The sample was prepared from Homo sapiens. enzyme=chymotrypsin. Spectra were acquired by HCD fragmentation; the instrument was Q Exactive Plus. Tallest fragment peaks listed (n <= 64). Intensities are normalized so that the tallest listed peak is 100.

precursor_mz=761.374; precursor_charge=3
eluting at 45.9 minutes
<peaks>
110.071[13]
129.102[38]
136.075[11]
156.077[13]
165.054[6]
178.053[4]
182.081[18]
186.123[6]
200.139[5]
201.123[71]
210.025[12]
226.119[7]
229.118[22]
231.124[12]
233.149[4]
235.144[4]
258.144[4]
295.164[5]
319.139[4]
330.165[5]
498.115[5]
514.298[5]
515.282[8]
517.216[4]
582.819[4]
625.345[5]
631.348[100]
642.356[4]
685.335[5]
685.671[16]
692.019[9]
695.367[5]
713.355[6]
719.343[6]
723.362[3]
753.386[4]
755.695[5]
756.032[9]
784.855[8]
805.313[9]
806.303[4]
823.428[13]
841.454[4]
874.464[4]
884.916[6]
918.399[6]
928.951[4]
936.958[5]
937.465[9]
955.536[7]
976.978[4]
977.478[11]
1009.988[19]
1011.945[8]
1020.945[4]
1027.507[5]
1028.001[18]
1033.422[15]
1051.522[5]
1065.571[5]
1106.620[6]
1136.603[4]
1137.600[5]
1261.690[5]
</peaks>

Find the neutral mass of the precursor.
Multiplying (m/z − 1.00728) by 3 gives a neutral mass of 2281.100 Da.

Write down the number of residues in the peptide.
It has 21 residues.

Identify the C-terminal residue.
Tyrosine, symbol Y.

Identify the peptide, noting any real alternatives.
DITGKDC(+57.02)QDIANKGAKQSGLY
Est. probability: 99%
Runners-up: nothing close

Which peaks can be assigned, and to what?
136.075 is Imm-Y; 182.081 is y1; 201.123 is a2; 229.118 is b2; 258.144 is b5(2+); 295.164 is y2; 330.165 is b3; 515.282 is b5; 517.216 is b9(2+); 625.345 is y12(2+); 685.335 is y19(3+); 695.367 is y6; 755.695 is p-17(3+); 756.032 is p-17(3+) M+1; 823.428 is y8; 918.399 is b8; 976.978 is y18(2+); 1027.507 is y19(2+); 1033.422 is b9; 1065.571 is y10; 1136.603 is y11; 1137.600 is y11 M+1